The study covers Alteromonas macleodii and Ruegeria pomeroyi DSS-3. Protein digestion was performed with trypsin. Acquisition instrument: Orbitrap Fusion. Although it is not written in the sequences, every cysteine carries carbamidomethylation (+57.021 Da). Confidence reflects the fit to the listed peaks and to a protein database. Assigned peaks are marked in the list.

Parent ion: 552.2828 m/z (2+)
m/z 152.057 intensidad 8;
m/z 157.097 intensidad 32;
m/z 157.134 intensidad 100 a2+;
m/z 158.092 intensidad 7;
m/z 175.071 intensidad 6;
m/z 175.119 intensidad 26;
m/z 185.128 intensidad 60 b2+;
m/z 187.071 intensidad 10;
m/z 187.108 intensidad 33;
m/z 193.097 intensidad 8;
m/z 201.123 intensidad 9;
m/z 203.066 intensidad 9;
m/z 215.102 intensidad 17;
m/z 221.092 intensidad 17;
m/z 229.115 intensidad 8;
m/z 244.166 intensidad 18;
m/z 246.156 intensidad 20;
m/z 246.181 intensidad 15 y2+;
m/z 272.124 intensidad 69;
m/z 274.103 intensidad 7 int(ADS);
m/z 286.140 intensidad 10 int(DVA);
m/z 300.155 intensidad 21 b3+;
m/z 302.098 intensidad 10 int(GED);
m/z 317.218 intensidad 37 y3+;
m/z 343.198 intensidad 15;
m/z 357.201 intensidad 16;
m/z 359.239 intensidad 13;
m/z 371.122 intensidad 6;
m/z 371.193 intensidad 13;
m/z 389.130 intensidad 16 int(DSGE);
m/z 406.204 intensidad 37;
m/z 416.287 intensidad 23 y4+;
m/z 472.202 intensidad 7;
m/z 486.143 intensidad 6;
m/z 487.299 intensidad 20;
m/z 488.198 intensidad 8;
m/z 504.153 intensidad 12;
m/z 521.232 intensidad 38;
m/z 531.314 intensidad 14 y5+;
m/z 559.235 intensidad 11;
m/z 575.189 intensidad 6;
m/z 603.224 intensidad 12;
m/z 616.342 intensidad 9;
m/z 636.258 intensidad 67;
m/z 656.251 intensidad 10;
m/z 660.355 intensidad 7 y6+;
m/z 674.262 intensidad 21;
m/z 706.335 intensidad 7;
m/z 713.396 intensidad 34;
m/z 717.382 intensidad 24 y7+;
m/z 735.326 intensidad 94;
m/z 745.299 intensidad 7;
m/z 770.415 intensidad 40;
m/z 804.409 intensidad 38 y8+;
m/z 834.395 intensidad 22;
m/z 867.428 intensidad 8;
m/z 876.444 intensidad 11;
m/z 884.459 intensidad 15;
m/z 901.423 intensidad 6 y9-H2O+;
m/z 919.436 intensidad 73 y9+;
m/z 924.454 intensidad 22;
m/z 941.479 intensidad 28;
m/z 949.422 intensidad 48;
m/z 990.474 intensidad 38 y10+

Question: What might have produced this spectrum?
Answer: LADSGEDVAVK
Estimated probability: 0.99
Another precursor seems to contribute: GVDVVDDSSGR [z=2] - b2+ 157.097, y1+ 175.119, b3+ 272.124, b4+ 371.193, y4+ 406.204, y5+ 521.232, y6+ 636.258, y7+ 735.326, y8+ 834.395, y9+ 949.422